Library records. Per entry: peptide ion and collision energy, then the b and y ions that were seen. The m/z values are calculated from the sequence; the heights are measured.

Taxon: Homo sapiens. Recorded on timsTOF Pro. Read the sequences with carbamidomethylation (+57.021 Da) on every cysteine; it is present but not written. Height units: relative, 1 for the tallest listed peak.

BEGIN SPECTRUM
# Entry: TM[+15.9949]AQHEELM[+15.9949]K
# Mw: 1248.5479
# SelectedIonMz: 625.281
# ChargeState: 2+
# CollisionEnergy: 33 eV
M/Z | int | assignment
----- | ----- | -----
294.148 | 0.54 | y_2
407.232 | 0.68 | y_3
536.275 | 0.84 | y_4
585.245 | 0.67 | b_5
665.317 | 0.33 | y_5
714.288 | 1.00 | b_6
843.330 | 0.45 | b_7
930.435 | 0.43 | y_7
956.414 | 0.59 | b_8
1001.472 | 0.22 | y_8
1103.450 | 0.33 | b_9
END SPECTRUM

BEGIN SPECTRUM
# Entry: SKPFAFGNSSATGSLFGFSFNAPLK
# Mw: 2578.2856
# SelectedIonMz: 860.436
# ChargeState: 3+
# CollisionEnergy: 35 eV
M/Z | int | assignment
----- | ----- | -----
357.250 | 0.63 | y_3
428.287 | 0.46 | y_4
460.255 | 0.69 | b_4
531.293 | 0.49 | b_5
542.330 | 0.92 | y_5
547.767 | 0.30 | b_11^2
564.298 | 0.37 | y_10^2
598.291 | 0.61 | b_12^2
620.840 | 0.85 | y_11^2
626.801 | 0.51 | b_13^2
670.318 | 0.72 | b_14^2
678.361 | 0.72 | b_6
689.398 | 0.90 | y_6
692.867 | 0.66 | y_13^2
726.859 | 0.70 | b_15^2
735.382 | 0.54 | b_7
776.430 | 0.90 | y_7
800.394 | 0.58 | b_16^2
822.425 | 0.46 | y_16^2
828.904 | 0.46 | b_17^2
849.425 | 0.49 | b_8
902.439 | 0.55 | b_18^2
923.499 | 1.00 | y_8
936.457 | 0.41 | b_9
945.955 | 0.62 | b_19^2
980.520 | 0.99 | y_9
1023.489 | 0.54 | b_10
1025.007 | 0.32 | y_20^2
1076.510 | 0.44 | b_21^2
1094.526 | 0.56 | b_11
1112.029 | 0.72 | b_22^2
1127.588 | 0.41 | y_10
1134.060 | 0.37 | y_22^2
1160.555 | 0.12 | b_23^2
1195.574 | 0.30 | b_12
1240.672 | 0.26 | y_11
1252.596 | 0.56 | b_13
1327.704 | 0.42 | y_12
END SPECTRUM

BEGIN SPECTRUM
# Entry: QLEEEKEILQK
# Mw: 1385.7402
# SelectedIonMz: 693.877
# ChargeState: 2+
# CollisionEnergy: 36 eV
M/Z | int | assignment
----- | ----- | -----
242.150 | 0.49 | b_2
275.171 | 1.00 | y_2
371.193 | 0.41 | b_3
388.255 | 0.65 | y_3
500.235 | 0.44 | b_4
501.340 | 0.40 | y_4
629.278 | 0.42 | b_5
630.382 | 0.56 | y_5
757.373 | 0.49 | b_6
758.477 | 0.82 | y_6
886.415 | 0.58 | b_7
887.520 | 0.50 | y_7
999.499 | 0.44 | b_8
1016.562 | 0.30 | y_8
1112.583 | 0.26 | b_9
1145.605 | 0.41 | y_9
1240.642 | 0.52 | b_10
END SPECTRUM

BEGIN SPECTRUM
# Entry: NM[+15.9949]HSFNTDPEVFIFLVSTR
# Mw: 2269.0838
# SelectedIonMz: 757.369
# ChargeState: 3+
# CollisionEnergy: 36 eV
M/Z | int | assignment
----- | ----- | -----
361.713 | 0.11 | y_6^2
363.199 | 0.58 | y_3
399.145 | 0.59 | b_3
462.267 | 0.73 | y_4
482.185 | 0.60 | b_8^2
486.177 | 0.40 | b_4
530.711 | 0.56 | b_9^2
575.351 | 0.57 | y_5
595.233 | 1.00 | b_10^2
633.245 | 0.11 | b_5
644.767 | 0.72 | b_11^2
654.372 | 0.41 | y_11^2
718.301 | 0.57 | b_12^2
722.420 | 0.52 | y_6
747.288 | 0.46 | b_6
835.504 | 0.21 | y_7
848.336 | 0.40 | b_7
963.362 | 0.68 | b_8
982.572 | 0.74 | y_8
1078.528 | 0.45 | y_18^2
1081.641 | 0.19 | y_9
1189.458 | 0.20 | b_10
1288.526 | 0.52 | b_11
1307.736 | 0.10 | y_11
END SPECTRUM

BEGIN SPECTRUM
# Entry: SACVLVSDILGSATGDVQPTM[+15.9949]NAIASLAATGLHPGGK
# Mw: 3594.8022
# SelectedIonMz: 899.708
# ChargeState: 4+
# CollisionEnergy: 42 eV
M/Z | int | assignment
----- | ----- | -----
261.156 | 0.38 | y_3
319.107 | 0.23 | b_3
358.208 | 0.34 | y_4
418.175 | 1.00 | b_4
419.233 | 0.20 | y_9^2
495.267 | 0.45 | y_5
511.293 | 0.47 | y_11^2
531.260 | 0.80 | b_5
590.328 | 0.38 | y_13^2
608.352 | 0.30 | y_6
630.328 | 0.58 | b_6
665.373 | 0.66 | y_7
717.360 | 0.26 | b_7
739.410 | 0.18 | y_16^2
766.421 | 0.35 | y_8
812.927 | 0.49 | y_17^2
832.387 | 0.37 | b_8
837.458 | 0.16 | y_9
908.495 | 0.55 | y_10
911.978 | 0.30 | y_19^2
945.471 | 0.42 | b_9
976.007 | 0.37 | y_20^2
1021.579 | 0.26 | y_11
1025.541 | 0.37 | y_21^2
1108.611 | 0.26 | y_12
1111.565 | 0.44 | y_23^2
1115.577 | 0.32 | b_11
1162.089 | 0.07 | y_24^2
1179.648 | 0.35 | y_13
1197.608 | 0.24 | y_25^2
1269.635 | 0.26 | y_27^2
1440.232 | 0.32 | y_30^2
END SPECTRUM

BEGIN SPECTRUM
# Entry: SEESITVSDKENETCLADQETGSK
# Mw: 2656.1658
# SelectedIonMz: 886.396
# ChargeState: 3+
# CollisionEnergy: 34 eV
M/Z | int | assignment
----- | ----- | -----
346.124 | 0.60 | b_3
392.214 | 0.67 | y_4
433.157 | 0.58 | b_4
521.257 | 0.31 | y_5
546.241 | 0.27 | b_5
554.751 | 0.97 | y_10^2
605.274 | 0.10 | y_11^2
647.288 | 0.44 | b_6
649.315 | 0.25 | y_6
764.342 | 0.78 | y_7
775.347 | 0.70 | b_14^2
833.389 | 0.35 | b_8
835.379 | 0.79 | y_8
911.904 | 0.21 | b_16^2
912.899 | 0.71 | y_16^2
947.423 | 0.43 | b_17^2
948.416 | 0.58 | b_9
948.463 | 0.33 | y_9
1005.950 | 0.50 | y_18^2
1056.474 | 0.54 | y_19^2
1108.494 | 0.36 | y_10
1113.016 | 0.88 | y_20^2
1133.487 | 1.00 | b_20^2
1156.531 | 0.36 | y_21^2
1209.542 | 0.20 | y_11
1221.053 | 0.35 | y_22^2
1338.584 | 0.63 | y_12
END SPECTRUM

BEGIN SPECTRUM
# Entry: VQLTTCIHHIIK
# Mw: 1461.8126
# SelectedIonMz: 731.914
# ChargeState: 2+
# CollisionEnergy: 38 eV
M/Z | int | assignment
----- | ----- | -----
228.134 | 0.72 | b_2
260.197 | 0.31 | y_2
341.218 | 1.00 | b_3
373.281 | 0.62 | y_3
442.266 | 0.49 | b_4
510.340 | 0.63 | y_4
647.399 | 0.30 | y_5
760.483 | 0.20 | y_6
920.513 | 0.24 | y_7
953.487 | 0.43 | b_8
1021.561 | 0.56 | y_8
1090.546 | 0.10 | b_9
1122.609 | 0.35 | y_9
1235.693 | 0.11 | y_10
1316.714 | 0.39 | b_11
END SPECTRUM

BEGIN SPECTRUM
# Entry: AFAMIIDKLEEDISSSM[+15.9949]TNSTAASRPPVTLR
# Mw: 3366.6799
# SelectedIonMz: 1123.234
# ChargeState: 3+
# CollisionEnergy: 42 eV
M/Z | int | assignment
----- | ----- | -----
421.190 | 0.48 | b_4
534.274 | 1.00 | b_5
647.359 | 0.24 | b_6
682.425 | 0.14 | y_6
762.385 | 0.46 | b_7
890.480 | 0.64 | b_8
939.971 | 0.40 | y_18^2
996.513 | 0.57 | y_19^2
1003.565 | 0.23 | b_9
1054.026 | 0.85 | y_20^2
1118.547 | 0.11 | y_21^2
1183.069 | 0.57 | y_22^2
1239.611 | 0.10 | y_23^2
1261.650 | 0.62 | b_11
1361.172 | 0.24 | y_25^2
1417.714 | 0.47 | y_26^2
END SPECTRUM

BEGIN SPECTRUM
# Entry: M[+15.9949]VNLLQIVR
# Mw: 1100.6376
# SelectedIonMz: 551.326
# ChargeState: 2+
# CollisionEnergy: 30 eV
M/Z | int | assignment
----- | ----- | -----
247.111 | 0.40 | b_2
274.187 | 0.41 | y_2
361.154 | 0.42 | b_3
387.271 | 0.29 | y_3
474.238 | 0.39 | b_4
515.330 | 0.41 | y_4
587.322 | 0.16 | b_5
628.414 | 0.88 | y_5
715.381 | 0.75 | b_6
741.498 | 0.69 | y_6
828.465 | 0.40 | b_7
855.541 | 1.00 | y_7
954.609 | 0.44 | y_8
END SPECTRUM

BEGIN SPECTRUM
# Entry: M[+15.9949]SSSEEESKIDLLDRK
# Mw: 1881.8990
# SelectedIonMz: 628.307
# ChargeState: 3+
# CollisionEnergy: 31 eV
M/Z | int | assignment
----- | ----- | -----
235.075 | 0.49 | b_2
303.214 | 0.51 | y_2
380.222 | 0.57 | y_6^2
418.241 | 0.38 | y_3
436.764 | 1.00 | y_7^2
500.811 | 0.27 | y_8^2
531.325 | 0.75 | y_4
538.181 | 0.50 | b_5
544.327 | 0.86 | y_9^2
608.848 | 0.79 | y_10^2
620.256 | 0.62 | b_11^2
644.409 | 0.29 | y_5
667.224 | 0.16 | b_6
673.370 | 0.45 | y_11^2
676.798 | 0.51 | b_12^2
737.891 | 0.38 | y_12^2
759.436 | 0.56 | y_6
781.407 | 0.32 | y_13^2
796.267 | 0.67 | b_7
824.923 | 0.42 | y_14^2
868.439 | 0.50 | y_15^2
868.904 | 0.35 | b_15^2
872.520 | 0.70 | y_7
883.299 | 0.27 | b_8
1000.615 | 0.31 | y_8
1011.394 | 0.16 | b_9
1087.647 | 0.15 | y_9
END SPECTRUM

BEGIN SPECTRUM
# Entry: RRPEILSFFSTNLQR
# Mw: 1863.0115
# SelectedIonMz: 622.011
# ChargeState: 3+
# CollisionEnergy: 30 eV
M/Z | int | assignment
----- | ----- | -----
270.156 | 0.72 | b_4^2
326.698 | 0.52 | b_5^2
359.696 | 0.99 | y_6^2
383.240 | 0.19 | b_6^2
416.262 | 0.31 | y_3
426.756 | 0.19 | b_7^2
500.290 | 0.60 | b_8^2
530.305 | 0.61 | y_4
573.825 | 0.73 | b_9^2
617.341 | 1.00 | b_10^2
631.352 | 0.82 | y_5
652.389 | 0.39 | b_5
667.864 | 0.69 | b_11^2
718.384 | 0.58 | y_6
724.886 | 0.76 | b_12^2
765.473 | 0.44 | b_6
781.428 | 0.54 | b_13^2
845.457 | 0.66 | b_14^2
854.462 | 0.64 | y_14^2
865.453 | 0.40 | y_7
999.573 | 0.33 | b_8
1012.521 | 0.62 | y_8
1099.553 | 0.29 | y_9
END SPECTRUM

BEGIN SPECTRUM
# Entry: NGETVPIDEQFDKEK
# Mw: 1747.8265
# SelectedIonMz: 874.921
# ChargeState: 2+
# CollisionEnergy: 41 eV
M/Z | int | assignment
----- | ----- | -----
301.114 | 0.53 | b_3
402.162 | 0.63 | b_4
404.250 | 0.28 | y_3
501.230 | 1.00 | b_5
519.277 | 0.22 | y_4
666.346 | 0.24 | y_5
794.404 | 0.25 | y_6
923.447 | 0.22 | y_7
1038.474 | 0.24 | y_8
1248.611 | 0.86 | y_10
1448.727 | 0.11 | y_12
END SPECTRUM